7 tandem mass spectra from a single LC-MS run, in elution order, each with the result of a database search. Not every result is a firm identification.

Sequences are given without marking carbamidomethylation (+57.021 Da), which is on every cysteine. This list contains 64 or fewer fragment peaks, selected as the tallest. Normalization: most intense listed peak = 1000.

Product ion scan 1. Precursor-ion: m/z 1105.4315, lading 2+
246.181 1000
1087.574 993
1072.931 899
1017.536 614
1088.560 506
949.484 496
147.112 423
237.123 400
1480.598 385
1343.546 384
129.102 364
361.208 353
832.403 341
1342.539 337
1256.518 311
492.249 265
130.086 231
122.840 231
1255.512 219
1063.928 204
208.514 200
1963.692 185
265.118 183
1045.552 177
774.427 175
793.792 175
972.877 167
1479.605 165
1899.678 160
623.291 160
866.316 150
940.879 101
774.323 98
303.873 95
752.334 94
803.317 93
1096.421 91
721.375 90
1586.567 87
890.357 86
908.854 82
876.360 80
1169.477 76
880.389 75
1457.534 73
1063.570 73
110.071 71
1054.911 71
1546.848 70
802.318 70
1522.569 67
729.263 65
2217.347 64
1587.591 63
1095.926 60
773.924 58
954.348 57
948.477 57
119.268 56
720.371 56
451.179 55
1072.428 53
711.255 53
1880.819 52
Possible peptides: {"TYEGMM[+15.9949]HSSCQQEMMDVK at M+2": "tentative", "TYEGM[+15.9949]MHSSCQQEMMDVK at M+2": "speculative", "TYEGM[+15.9949]MHSSCQ[+0.9840]QEMMDVK at M+1": "speculative"}
Protein's organism: Homo sapiens
Ion assignments, taking the likeliest candidate: y1 147.112 | y2 246.181 | y3 361.208 | y4 492.249 | y5 623.291 | y6 752.334 | y7 880.389 | y10 1255.512 | y11 1342.539 | y12 1479.605 | b2 265.118 | b4 451.179 | b6 729.263 | b7 866.316 | y1-H2O 129.102 | y1-NH3 130.086 | b7-CH4SO 802.318 | a2 237.123 | prec-CH4SO 2+ 1072.428 | prec-NH3 2+ 1095.926 | immonium H 110.071 | b7-CH4SO M+1 803.317 | prec-CH4SO 2+ M+1 1072.931 | prec-NH3 2+ M+1 1096.421 | y10 M+1 1256.518 | y11 M+1 1343.546 | y12 M+1 1480.598

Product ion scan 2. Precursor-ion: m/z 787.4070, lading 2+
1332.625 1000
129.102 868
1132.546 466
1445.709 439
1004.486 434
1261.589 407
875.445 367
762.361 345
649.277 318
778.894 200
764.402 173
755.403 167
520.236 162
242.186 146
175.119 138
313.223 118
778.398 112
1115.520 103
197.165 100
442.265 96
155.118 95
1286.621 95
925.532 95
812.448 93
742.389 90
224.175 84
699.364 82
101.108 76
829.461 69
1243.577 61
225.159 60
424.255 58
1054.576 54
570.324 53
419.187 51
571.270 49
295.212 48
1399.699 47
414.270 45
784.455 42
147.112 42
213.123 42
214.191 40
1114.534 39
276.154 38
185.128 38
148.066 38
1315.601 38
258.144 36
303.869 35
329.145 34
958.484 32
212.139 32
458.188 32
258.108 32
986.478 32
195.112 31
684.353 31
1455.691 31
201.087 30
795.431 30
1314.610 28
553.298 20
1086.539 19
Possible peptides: {"KLAEQELIETS[+27.9949]ER": "good"}
Ion assignments: y1 175.119 | y3 419.187 | y4 520.236 | y5 649.277 | y6 762.361 | y7 875.445 | y8 1004.486 | y9 1132.546 | y10 1261.589 | y11 1332.625 | y12 1445.709 | b2 242.186 | b3 313.223 | b4 442.265 | b5 570.324 | b6 699.364 | b7 812.448 | b8 925.532 | b9 1054.576 | b12 1399.699 | y8-H2O 986.478 | y9-H2O 1114.534 | y9-NH3 1115.520 | y10-H2O 1243.577 | y11-H2O 1314.610 | y11-NH3 1315.601 | b2-H2O 224.175 | b2-NH3 225.159 | b3-H2O 295.212 | b4-H2O 424.255 | b5-NH3 553.298 | b7-NH3 795.431 | a1 101.108 | a2 214.191 | a4 414.270 | a7 784.455 | prec-H2O 2+ 778.398 | prec-NH3 2+ 778.894 | internal-LA 185.128 | internal-AE 201.087 | internal-EQ 258.108 | internal-AEQ 329.145 | internal-AEQE 458.188

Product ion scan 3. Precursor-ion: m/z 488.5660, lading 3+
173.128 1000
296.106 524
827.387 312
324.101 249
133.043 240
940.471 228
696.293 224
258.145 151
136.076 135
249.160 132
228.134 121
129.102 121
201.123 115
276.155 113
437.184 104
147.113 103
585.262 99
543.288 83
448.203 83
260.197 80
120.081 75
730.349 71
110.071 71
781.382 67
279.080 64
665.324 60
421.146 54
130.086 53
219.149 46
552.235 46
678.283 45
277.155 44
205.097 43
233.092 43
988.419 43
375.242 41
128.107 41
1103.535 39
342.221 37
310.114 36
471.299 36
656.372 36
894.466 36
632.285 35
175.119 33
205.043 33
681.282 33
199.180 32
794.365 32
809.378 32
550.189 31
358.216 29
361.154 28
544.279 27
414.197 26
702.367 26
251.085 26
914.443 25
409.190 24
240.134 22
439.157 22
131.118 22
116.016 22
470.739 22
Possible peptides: {"SLCYIIT[+27.9949]HGDEK": "good"}
Protein's organism: Homo sapiens
Ion assignments: y1 147.113 | y2 276.155 | y4 448.203 | y5 585.262 | y7 827.387 | y7 2+ 414.197 | y8 940.471 | y8 2+ 470.739 | y9 1103.535 | y10 2+ 632.285 | b2 201.123 | b3 361.154 | y1-H2O 129.102 | y1-NH3 130.086 | y2-H2O 258.145 | y6-H2O 696.293 | y7-H2O 809.378 | a2 173.128 | internal-YI-CO 249.160 | internal-YI 277.155 | internal-CY-CO 296.106 | internal-HGD 310.114 | internal-CY 324.101 | internal-LCY 437.184 | internal-T[+27.9949]HGD 439.157 | immonium H 110.071 | immonium C(cam) 133.043 | immonium Y 136.076

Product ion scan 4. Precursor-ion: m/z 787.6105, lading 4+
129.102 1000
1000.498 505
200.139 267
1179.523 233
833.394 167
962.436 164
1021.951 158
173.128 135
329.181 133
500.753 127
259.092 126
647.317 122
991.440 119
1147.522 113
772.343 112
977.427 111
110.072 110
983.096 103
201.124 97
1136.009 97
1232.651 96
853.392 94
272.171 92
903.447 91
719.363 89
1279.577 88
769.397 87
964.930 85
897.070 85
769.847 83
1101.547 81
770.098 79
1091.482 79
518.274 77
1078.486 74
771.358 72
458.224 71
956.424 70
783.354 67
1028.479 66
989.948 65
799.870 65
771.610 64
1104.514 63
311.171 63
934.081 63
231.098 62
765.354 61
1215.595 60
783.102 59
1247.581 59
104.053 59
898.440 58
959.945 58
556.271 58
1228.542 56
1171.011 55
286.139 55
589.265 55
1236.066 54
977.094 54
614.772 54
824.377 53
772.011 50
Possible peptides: {"AKEEMSLSDLNSQDRVDHEEWEM[+15.9949]VPR at M+1": "firm"}
Protein's organism: Homo sapiens
Ion assignments: y2 272.171 | y4 518.274 | y5 647.317 | y6 833.394 | y7 962.436 | y8 1091.482 | y9 1228.542 | y9 2+ 614.772 | y12 2+ 799.870 | y15 2+ 964.930 | y16 2+ 1021.951 | y17 2+ 1078.486 | y18 2+ 1136.009 | y19 2+ 1179.523 | y20 2+ 1236.066 | y20 3+ 824.377 | y21 2+ 1279.577 | y21 3+ 853.392 | y22 3+ 897.070 | y24 3+ 983.096 | b2 200.139 | b3 329.181 | b4 458.224 | b5 589.265 | b9 991.440 | b10 1104.514 | b17 2+ 959.945 | b18 2+ 1028.479 | b20 3+ 772.011 | y6-CH4SO 769.397 | y7-CH4SO 898.440 | y15-NH3 2+ 956.424 | y16-CH4SO 2+ 989.948 | y19-CH4SO 2+ 1147.522 | y19-NH3 2+ 1171.011 | y21-CH4SO 2+ 1247.581 | b3-H2O 311.171 | prec-CH4SO 4+ 771.358 | prec-NH3 4+ 783.102 | internal-SL-CO 173.128 | internal-SL 201.124 | internal-EE-CO 231.098 | internal-EE 259.092 | immonium M 104.053 | immonium H 110.072 | prec-CH4SO 4+ M+1 771.610 | b20 3+ M+1 772.343 | prec-NH3 4+ M+1 783.354

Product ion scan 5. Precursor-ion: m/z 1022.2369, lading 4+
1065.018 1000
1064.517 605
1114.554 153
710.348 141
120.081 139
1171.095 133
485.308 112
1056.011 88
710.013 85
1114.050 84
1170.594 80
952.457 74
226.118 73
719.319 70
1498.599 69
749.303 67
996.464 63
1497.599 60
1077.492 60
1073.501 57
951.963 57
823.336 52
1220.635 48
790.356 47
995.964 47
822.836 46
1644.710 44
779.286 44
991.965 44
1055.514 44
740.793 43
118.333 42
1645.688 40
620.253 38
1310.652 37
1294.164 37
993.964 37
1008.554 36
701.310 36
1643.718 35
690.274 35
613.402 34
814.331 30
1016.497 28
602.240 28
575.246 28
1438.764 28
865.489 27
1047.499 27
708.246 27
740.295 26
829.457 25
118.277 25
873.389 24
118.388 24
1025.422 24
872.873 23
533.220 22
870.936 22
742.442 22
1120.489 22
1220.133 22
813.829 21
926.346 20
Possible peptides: {"VSGSSDSVATM[+15.9949]NSEEFVLVPQYADDNSTKHEEKPQLK at M+3": "good"}
Protein's organism: Homo sapiens
Ion assignments: y4 485.308 | y5 613.402 | y6 742.442 | y8 1008.554 | y12 1438.764 | y16 2+ 951.963 | y18 2+ 1064.517 | y18 3+ 710.013 | y19 2+ 1114.050 | y20 2+ 1170.594 | y21 2+ 1220.133 | b6 533.220 | b7 620.253 | b8 719.319 | b9 790.356 | b15 1497.599 | y18-H2O 2+ 1055.514 | y18-NH3 2+ 1056.011 | b3-H2O 226.118 | b7-H2O 602.240 | b8-H2O 701.310 | b10-H2O 873.389 | internal-PQYAD 575.246 | internal-PQYADD 690.274 | immonium F 120.081 | y18 3+ M+1 710.348 | y16 2+ M+1 952.457 | y18 2+ M+1 1065.018 | y19 2+ M+1 1114.554 | y20 2+ M+1 1171.095 | y21 2+ M+1 1220.635 | b15 M+1 1498.599

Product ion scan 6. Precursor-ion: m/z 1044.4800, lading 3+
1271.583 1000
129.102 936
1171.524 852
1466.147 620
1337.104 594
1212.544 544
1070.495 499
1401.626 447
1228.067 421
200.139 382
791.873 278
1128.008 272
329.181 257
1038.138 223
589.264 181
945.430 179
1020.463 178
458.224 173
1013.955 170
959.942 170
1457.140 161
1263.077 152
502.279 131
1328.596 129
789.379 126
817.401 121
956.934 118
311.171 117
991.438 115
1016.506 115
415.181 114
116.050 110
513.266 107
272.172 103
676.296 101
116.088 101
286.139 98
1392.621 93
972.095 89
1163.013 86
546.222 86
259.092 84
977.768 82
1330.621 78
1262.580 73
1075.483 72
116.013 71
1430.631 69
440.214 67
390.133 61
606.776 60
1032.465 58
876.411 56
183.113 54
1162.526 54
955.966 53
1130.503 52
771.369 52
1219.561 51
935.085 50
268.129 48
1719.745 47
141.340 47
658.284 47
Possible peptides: {"AKEEMSLSDLNSQDRVDHEEWEMVPR at M+1": "firm"}
Protein's organism: Homo sapiens
Ion assignments: y2 272.172 | y4 502.279 | y6 817.401 | y8 1075.483 | y9 1212.544 | y9 2+ 606.776 | y12 2+ 791.873 | y15 2+ 956.934 | y16 2+ 1013.955 | y17 2+ 1070.495 | y18 2+ 1128.008 | y19 2+ 1171.524 | y20 2+ 1228.067 | y21 2+ 1271.583 | y22 2+ 1337.104 | y23 2+ 1401.626 | y24 2+ 1466.147 | y24 3+ 977.768 | y25 3+ 1020.463 | b2 200.139 | b3 329.181 | b4 458.224 | b5 589.264 | b6 676.296 | b7 789.379 | b8 876.411 | b9 991.438 | b17 2+ 959.942 | y19-H2O 2+ 1162.526 | y19-NH3 2+ 1163.013 | y20-NH3 2+ 1219.561 | y21-H2O 2+ 1262.580 | y21-NH3 2+ 1263.077 | y22-NH3 2+ 1328.596 | y23-H2O 2+ 1392.621 | y24-H2O 2+ 1457.140 | b2-NH3 183.113 | b3-H2O 311.171 | b4-H2O 440.214 | b6-H2O 658.284 | b7-H2O 771.369 | prec-H2O 3+ 1038.138 | internal-EE 259.092 | internal-EEM 390.133

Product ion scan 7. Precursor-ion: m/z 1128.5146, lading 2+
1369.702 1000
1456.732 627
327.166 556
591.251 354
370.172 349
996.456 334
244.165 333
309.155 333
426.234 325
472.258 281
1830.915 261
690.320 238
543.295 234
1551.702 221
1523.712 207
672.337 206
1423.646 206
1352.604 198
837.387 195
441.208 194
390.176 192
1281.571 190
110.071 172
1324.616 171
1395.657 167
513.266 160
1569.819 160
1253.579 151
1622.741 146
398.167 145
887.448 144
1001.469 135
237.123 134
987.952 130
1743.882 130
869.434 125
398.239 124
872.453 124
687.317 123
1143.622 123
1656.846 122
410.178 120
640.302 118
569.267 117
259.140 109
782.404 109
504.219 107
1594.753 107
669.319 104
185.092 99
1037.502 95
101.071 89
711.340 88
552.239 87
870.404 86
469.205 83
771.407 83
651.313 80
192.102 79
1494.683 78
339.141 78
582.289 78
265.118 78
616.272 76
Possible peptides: {"YTPSGQAGAAAS[+27.9949]ESLFVSNHAY": "fair"}
Ion assignments: y3 390.176 | y4 504.219 | y5 591.251 | y6 690.320 | y7 837.387 | y9 1037.502 | y11 1281.571 | y12 1352.604 | y13 1423.646 | y14 1494.683 | y15 1551.702 | y16 1622.741 | y20 2+ 996.456 | b2 265.118 | y20-NH3 2+ 987.952 | b6-H2O 616.272 | a2 237.123 | internal-SNH 339.141 | internal-PSGQ 370.172 | internal-SNHA 410.178 | internal-PSGQA 441.208 | immonium Q 101.071 | immonium H 110.071

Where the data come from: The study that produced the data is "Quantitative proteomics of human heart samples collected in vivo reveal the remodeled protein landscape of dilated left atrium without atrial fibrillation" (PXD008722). Taxonomy: Homo sapiens. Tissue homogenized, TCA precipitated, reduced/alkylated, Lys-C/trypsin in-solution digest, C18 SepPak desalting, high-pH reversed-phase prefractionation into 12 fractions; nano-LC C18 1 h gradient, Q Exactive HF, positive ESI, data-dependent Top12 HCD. Digested with trypsin. Dissociation method: HCD.